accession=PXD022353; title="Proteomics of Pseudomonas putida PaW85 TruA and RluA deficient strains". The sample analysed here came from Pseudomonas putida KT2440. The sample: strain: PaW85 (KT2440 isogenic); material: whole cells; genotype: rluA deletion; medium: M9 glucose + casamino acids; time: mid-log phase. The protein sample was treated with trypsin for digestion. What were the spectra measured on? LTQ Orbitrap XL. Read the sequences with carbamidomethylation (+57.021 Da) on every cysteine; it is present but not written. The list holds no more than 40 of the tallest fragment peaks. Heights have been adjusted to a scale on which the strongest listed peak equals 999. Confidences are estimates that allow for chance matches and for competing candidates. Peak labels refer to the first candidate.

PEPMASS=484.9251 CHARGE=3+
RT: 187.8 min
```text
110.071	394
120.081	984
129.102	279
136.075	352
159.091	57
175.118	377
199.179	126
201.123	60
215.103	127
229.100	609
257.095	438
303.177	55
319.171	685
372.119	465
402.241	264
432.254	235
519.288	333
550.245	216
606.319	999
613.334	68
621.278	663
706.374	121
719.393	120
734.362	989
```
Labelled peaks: y6 606.32, b6 734.36, imm(F) 120.08, y3 319.17, b5 621.28, y1 175.12, y5 519.29, y4 432.25, b4 550.25, y7 719.39, int(LS) 201.12
Likeliest peptide: MRFDALLSSLGSR
Estimated confidence: low, 50%
Other possibilities: MRFDALISSLGSR [low, 50%]
The I/L forms fit the peaks equally well.
Precursor neutral mass: 1451.753 Da